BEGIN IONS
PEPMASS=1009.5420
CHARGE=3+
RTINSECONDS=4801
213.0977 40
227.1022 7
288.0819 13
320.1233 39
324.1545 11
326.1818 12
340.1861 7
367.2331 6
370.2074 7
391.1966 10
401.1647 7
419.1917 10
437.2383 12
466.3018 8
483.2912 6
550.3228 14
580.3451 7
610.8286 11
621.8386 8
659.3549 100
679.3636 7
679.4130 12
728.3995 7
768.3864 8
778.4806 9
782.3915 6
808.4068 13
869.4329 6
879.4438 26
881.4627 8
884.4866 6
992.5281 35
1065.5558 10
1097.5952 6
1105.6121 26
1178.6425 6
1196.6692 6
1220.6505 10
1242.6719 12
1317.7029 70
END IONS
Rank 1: GFDVPVLGVNVVN(+0.98)GDLIPPELIEEAILHG (0.75) / GFDVPVLGVNVVNGDLIPPELIEEAILHG as its M+1 isotope (0.05)
Deamidation and a 13C precursor both add about 1 Da.
Fragment annotation (top candidate): 213.0977 = y2; 227.1022 = int. PE; 288.0819 = int. N(+0.98)GD; 320.1233 = b3; 324.1545 = int. PPE; 326.1818 = y3; 340.1861 = int. PEL; 367.2331 = int. PVLG; 370.2074 = int. GVNV; 391.1966 = a4; 401.1647 = int. N(+0.98)GDL; 419.1917 = b4; 437.2383 = int. IPPE; 466.3018 = int. PVLGV; 550.3228 = int. PPELI; 580.3451 = int. PVLGVN; 610.8286 = y11++; 659.3549 = y12++; 679.3636 = int. PPELIE; 728.3995 = b7; 768.3864 = y7; 881.4627 = y8; 884.4866 = b9; 1097.5952 = b11; 1196.6692 = b12; 1220.6505 = y11; 1317.7029 = y12

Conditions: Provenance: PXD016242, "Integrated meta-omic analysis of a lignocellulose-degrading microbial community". Conditions of this sample: organism: SEM1b microbial consortium (Ruminiclostridium thermocellum, Coprothermobacter proteolyticus, Methanothermobacter thermautotrophicus and others); material: cells from culture; medium: spruce cellulose medium; time: 18 h. The sample was digested using trypsin. Mass spectrometer Q Exactive, fragmentation HCD.